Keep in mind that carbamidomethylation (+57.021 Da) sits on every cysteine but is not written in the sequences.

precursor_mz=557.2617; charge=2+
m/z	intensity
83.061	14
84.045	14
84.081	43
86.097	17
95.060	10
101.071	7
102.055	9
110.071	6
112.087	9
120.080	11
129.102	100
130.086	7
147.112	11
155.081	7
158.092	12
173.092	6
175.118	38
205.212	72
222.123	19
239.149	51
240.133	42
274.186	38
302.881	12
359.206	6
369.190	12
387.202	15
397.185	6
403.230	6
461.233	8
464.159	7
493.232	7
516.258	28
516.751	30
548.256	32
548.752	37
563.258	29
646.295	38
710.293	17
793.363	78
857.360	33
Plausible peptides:
1. QKFM(+15.99)CEVR, 0.99
Modified residues: oxidation on M4; Calculated monoisotopic mass: 1112.5107 Da; Mass error: -1.6 ppm; Bond coverage: 7 of 7; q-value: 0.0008; Protein match: ATP-dependent RNA helicase A (Dhx9, O70133); Residues: 32-39
What each peak is:
y1	175.12
y2	274.19
y3	403.23
y4	563.26
y5	710.29
y6	857.36
y7++	493.23
y1-NH3	158.09
y5-CH4SO	646.30
y6-CH4SO	793.36
y7-CH4SO++	461.23
b2-H2O	239.15
b2-NH3	240.13
b3-NH3	387.20
a1	101.07
p-H2O++	548.26
p-NH3++	548.75
immonium E-H2O	84.05
immonium K-NH3	84.08
immonium E	102.06
immonium R-NH3	112.09
immonium F	120.08

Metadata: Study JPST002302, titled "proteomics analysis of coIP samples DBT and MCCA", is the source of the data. Sampled organism(s): Mus musculus. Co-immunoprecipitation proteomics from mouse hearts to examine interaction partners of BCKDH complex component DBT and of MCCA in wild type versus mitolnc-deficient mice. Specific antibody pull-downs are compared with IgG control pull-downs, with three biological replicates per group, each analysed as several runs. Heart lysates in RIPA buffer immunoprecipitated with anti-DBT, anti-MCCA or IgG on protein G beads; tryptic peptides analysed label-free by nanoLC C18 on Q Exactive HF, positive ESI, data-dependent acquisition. The peptides come from proteins digested with trypsin. Ions fragmented via HCD.